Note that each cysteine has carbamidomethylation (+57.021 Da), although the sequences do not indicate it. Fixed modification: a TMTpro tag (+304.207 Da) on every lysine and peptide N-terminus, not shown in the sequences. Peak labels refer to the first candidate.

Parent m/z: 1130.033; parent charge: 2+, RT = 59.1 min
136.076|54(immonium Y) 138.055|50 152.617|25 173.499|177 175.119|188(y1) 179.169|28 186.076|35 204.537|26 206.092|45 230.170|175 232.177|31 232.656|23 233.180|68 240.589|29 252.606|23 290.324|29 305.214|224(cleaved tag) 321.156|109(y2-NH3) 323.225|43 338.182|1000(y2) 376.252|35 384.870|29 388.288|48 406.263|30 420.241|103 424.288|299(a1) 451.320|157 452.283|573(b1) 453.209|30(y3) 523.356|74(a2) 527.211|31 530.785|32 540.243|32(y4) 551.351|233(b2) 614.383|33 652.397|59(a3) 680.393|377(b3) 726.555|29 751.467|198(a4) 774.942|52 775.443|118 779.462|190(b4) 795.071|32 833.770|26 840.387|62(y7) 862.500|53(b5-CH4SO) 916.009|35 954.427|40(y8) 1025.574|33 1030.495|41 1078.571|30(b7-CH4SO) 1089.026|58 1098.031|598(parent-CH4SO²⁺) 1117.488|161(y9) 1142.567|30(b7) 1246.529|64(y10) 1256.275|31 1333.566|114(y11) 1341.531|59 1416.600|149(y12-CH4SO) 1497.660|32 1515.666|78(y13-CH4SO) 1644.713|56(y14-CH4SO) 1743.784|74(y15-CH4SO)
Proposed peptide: FVEVM[Oxidation]SEYNATQSDYR
Confidence: 99%
PTMs: oxidation on M5; Calculated mass: 2258.0486 Da; Intensity explained: 74%; Backbone bonds with an ion: 13 of 15; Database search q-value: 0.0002; Organism: Rattus norvegicus; Neutral mass: 2258.051 Da; Order taken from the database: A10-Q12

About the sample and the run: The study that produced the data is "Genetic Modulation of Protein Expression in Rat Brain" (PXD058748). The material is from Rattus norvegicus. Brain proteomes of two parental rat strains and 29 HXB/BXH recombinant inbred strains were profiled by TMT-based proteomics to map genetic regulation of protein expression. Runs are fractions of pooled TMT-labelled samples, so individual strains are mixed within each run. Sample details: material: whole brain. enzyme=trypsin. Setup: Orbitrap Fusion, HCD.